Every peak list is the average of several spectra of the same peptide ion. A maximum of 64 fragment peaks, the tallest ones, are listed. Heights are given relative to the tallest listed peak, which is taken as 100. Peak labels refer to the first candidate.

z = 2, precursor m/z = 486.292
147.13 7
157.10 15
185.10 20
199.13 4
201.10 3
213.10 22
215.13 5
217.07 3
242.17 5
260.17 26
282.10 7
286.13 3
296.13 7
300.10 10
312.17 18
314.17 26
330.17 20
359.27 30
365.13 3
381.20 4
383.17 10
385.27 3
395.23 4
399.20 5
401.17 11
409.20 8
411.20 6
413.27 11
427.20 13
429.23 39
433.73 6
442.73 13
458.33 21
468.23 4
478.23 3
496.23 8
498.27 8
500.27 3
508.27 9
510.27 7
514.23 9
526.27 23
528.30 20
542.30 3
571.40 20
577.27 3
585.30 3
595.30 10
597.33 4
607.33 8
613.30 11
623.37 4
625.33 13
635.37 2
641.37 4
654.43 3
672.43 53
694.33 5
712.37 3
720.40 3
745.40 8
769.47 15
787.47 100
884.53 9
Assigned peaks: 147.13 -> y1 +K; 260.17 -> y2 +L; 359.27 -> y3 +V; 458.33 -> y4 +V; 571.40 -> y5 +L; 672.43 -> y6 +T; 787.47 -> y7 +D; 884.53 -> y8 +P; 442.73 -> y8++; 185.10 -> b2 +SP; 300.10 -> b3 +D; 401.17 -> b4 +T; 514.23 -> b5 +L; 613.30 -> b6 +V; 712.37 -> b7 +V; 242.17 -> y2-H2O; 654.43 -> y6-H2O; 769.47 -> y7-H2O; 282.10 -> b3-H2O; 383.17 -> b4-H2O; 496.23 -> b5-H2O; 595.30 -> b6-H2O; 694.33 -> b7-H2O; 157.10 -> a2; 585.30 -> a6
Proposed peptide: SPDTLVVLK (99%)
Modified residues: none
Formula: C44H78N10O14
Theoretical neutral mass: 970.5699 Da
Protein: NXPE family member 4 (Nxpe4, Q5XI89)
Position in protein: 463-471
Protein's organism: Rattus norvegicus
Order not fixed by the main ion series: none

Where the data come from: The origin of the sample is Rattus norvegicus. The spectra were recorded with CID fragmentation. Fragments were measured at unit resolution, so match them within 0.5 m/z.